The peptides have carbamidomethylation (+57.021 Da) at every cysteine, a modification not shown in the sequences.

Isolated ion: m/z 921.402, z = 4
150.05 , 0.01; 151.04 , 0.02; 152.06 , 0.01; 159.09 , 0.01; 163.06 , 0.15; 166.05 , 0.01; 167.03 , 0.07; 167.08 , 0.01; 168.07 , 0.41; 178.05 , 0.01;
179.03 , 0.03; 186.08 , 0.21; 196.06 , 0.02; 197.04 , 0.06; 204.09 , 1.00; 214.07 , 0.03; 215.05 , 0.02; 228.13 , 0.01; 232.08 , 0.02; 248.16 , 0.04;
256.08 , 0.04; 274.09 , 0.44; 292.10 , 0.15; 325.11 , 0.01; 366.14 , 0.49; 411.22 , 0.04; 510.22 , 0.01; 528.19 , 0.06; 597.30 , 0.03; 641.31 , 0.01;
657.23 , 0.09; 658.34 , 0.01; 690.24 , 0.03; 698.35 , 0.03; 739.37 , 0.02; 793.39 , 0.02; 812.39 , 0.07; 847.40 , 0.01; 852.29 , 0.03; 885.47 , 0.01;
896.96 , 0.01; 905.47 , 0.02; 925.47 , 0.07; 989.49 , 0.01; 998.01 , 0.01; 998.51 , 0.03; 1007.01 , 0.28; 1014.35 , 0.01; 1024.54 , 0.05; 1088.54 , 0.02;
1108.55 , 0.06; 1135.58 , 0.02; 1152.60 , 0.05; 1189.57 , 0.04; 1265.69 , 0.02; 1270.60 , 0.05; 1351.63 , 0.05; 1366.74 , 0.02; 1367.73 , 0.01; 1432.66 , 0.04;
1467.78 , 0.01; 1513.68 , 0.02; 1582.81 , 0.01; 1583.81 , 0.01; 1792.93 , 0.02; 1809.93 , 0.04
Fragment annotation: y2 +TK (248.16) | y3 +Y (411.22) | y4 +W (597.30) | y5 +T (698.35) | y6 +N (812.39) | y7 +L (925.47) | y8 +V (1024.54) | y9 +Q (1152.60) | y10 +L (1265.69) | y11 +T (1366.74) | y12 +T (1467.78) | y13 +D (1582.81) | b2 +LN (228.13) | b6 (658.34) | b8 +QV (885.47) | y9-NH3 (1135.58) | b6-NH3 (641.31) | ox HexNAc-2H2O (168.07) | ox HexNAc-H2O (186.08) | ox HexNAc (204.09) | ox NeuAc-H2O (274.09) | ox NeuAc (292.10) | ox HexHexNAc (366.14) | ox Hex2HexNAc (528.19) | ox HexHexNAcNeuAc (657.23) | Y2(3+) (739.37) | Y3(3+) (793.39) | Y4(3+) (847.40) | Y0(2+) (905.47) | Y1(2+) (1007.01) | Y2(2+) (1108.55) | Y3(2+) (1189.57) | Y4(2+) (1270.60) | Y5(2+) (1351.63) | Y0 (1809.93) | immonium W (159.09) | y13 iso1 (1583.81)
Possible sequences:
1. LN[Glycan:HexNAc3Hex6NeuAc1]DTTLQVLNTWYTK (0.90)
Mods: an N-glycan of composition HexNAc3Hex6NeuAc1 on N2 | Formula: C153H244N24O79

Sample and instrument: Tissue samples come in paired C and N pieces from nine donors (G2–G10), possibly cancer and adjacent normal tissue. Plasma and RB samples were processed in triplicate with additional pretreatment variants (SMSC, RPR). Protein cleavage by trypsin. Dissociation method: HCD.